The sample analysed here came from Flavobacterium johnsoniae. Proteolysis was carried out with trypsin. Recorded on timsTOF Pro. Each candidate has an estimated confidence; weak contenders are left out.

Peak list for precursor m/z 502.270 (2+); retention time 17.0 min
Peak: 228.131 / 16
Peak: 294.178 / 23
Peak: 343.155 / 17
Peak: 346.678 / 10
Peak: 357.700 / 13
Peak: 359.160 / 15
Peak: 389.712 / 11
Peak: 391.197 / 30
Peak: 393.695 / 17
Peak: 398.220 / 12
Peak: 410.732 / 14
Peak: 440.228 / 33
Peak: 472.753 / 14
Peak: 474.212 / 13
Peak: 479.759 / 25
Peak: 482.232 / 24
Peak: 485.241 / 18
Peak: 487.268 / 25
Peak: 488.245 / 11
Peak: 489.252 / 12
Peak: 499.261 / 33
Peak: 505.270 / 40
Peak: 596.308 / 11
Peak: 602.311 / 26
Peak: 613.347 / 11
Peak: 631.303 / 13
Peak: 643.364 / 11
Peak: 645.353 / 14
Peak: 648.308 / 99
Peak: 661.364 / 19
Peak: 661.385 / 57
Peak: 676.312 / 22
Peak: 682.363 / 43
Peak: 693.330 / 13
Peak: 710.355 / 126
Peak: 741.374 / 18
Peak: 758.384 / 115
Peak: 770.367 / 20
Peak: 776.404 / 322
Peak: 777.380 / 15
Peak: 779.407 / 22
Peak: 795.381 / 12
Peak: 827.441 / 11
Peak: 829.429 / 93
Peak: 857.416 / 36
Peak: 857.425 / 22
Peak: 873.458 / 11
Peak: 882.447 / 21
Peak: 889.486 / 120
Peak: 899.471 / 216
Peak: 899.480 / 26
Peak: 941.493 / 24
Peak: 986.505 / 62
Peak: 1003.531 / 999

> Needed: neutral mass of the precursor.
1002.525 Da; that is (m/z − 1.00728) times 2.

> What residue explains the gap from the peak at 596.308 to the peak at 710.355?
The residue matching the gap of 114.047 is asparagine (N), residue mass 114.043.

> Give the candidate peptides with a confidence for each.
- NIDRPNFK [firm, 99%]

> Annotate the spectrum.
228.131	b2
294.178	y2
343.155	b3
346.678	b6-H2O++
391.197	y3-NH3
482.232	b4-NH3
487.268	y4-H2O
488.245	y4-NH3
499.261	b4
505.270	y4
596.308	b5
661.385	y5
682.363	a6
693.330	b6-NH3
710.355	b6
758.384	y6-H2O
776.404	y6
829.429	a7
857.425	b7
889.486	y7
1003.531	prec